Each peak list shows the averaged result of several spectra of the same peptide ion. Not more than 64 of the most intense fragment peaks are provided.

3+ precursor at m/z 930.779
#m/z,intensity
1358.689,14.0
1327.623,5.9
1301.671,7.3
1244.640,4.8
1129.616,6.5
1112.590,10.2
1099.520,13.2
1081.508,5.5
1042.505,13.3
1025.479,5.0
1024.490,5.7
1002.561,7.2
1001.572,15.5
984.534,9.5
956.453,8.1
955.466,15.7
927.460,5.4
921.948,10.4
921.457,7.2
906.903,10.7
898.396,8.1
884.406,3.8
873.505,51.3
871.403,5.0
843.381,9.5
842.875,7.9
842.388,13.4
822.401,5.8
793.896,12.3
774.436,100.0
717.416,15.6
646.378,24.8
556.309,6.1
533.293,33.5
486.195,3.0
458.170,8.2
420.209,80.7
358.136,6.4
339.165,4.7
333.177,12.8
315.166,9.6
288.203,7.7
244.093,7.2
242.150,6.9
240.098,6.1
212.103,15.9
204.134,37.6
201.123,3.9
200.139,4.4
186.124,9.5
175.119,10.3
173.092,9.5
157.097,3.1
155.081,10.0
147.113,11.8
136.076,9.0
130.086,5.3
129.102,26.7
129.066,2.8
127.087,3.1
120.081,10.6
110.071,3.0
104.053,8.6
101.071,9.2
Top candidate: ATGMNVNAMLS[Carbamidomethyl]GPMGGDQQVGALISEGK, 0.99
PTMs: carbamidomethylation on S11 | Intensity explained: 74% | Bond coverage: 17 of 27 | Protein: Methylglyoxal synthase (mgsA, P0A731) | Residues whose order the peaks leave open: A1-T2, G3-S11, P13-M14
Fragment matches:
101.071	immonium Q
104.053	immonium M
129.066	GA internal
129.102	y(1)-H2O
130.086	y(1)-NH3
147.113	y(1)
155.081	b(2)-H2O
157.097	VG internal
173.092	b(2)
186.124	y(2)-H2O
201.123	IS internal
204.134	y(2)
212.103	b(3)-H2O
242.150	GAL internal
244.093	DQ internal
315.166	y(3)-H2O
333.177	y(3)
358.136	GGDQ internal
420.209	y(4)
458.170	b(5)-NH3
533.293	y(5)
556.309	y(11)-H2O++
646.378	y(6)
717.416	y(7)
774.436	y(8)
793.896	y(16)++
822.401	y(17)++
873.505	y(9)
984.534	y(10)-NH3
1001.572	y(10)
1002.561	y(10) M+1
1112.590	y(11)-NH3
1129.616	y(11)
1244.640	y(12)
1301.671	y(13)
1358.689	y(14)

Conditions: Organism(s): Escherichia coli. Fragment ions were generated by HCD.